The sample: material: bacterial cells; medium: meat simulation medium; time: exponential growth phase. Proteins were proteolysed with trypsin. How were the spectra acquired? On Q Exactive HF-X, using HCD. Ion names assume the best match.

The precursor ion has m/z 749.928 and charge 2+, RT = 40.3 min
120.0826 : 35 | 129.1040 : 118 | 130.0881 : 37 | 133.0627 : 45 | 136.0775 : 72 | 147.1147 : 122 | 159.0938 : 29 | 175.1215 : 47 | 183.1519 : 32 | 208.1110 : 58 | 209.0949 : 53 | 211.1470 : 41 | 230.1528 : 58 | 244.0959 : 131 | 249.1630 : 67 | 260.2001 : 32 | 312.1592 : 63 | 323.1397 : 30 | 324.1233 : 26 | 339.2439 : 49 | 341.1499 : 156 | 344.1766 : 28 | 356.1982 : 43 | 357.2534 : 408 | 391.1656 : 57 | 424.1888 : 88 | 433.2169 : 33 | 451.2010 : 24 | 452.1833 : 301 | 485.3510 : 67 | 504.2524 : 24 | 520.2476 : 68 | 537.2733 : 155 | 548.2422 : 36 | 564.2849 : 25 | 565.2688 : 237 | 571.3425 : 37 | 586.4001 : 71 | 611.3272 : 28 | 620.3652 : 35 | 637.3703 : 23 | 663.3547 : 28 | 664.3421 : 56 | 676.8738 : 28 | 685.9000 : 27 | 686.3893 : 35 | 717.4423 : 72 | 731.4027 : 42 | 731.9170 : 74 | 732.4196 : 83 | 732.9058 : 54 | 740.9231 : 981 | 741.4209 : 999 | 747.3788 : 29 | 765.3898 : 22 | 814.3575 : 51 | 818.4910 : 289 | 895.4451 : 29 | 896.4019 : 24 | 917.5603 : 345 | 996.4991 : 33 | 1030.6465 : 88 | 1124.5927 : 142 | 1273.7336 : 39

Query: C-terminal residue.
K, lysine.

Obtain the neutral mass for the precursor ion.
With 1.00728 as the proton mass, (m/z − 1.00728) × 2 = 1497.841 Da.

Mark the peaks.
741.4209 (prec-NH3++); 740.9231 (prec-H2O++); 357.2534 (y3); 917.5603 (y8); 452.1833 (b4-NH3); 818.4910 (y7); 565.2688 (b5-NH3); 341.1499 (b3); 1124.5927 (b10-H2O); 244.0959 (int DQ); 147.1147 (y1); 129.1040 (y1-H2O); 1030.6465 (y9); 717.4423 (y6); 586.4001 (y5); 485.3510 (y4); 208.1110 (b2-H2O); 230.1528 (int TK); 664.3421 (b6-NH3); 209.0949 (b2-NH3); 339.2439 (y3-H2O); 211.1470 (int PL); 1273.7336 (y11); 571.3425 (y10-NH3++); 130.0881 (y1-NH3); 433.2169 (int VTMT); 996.4991 (b9-H2O); 260.2001 (y2); 183.1519 (int PL-CO); 323.1397 (b3-H2O); 895.4451 (b8-H2O); 663.3547 (b6-H2O); 676.8738 (b12++); 611.3272 (b11-H2O++); 685.9000 (y12++); 324.1233 (b3-NH3); 564.2849 (b5-H2O); 451.2010 (b4-H2O); 637.3703 (y11++); 765.3898 (b7-NH3)

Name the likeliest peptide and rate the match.
QPDQIVTMTKPLK
Est. probability: 99%

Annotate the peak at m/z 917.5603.
The annotation at m/z 917.5603 is y8, which stands for the last 8 residues (VTMTKPLK), charge 1+.

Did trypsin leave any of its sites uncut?
No site was missed.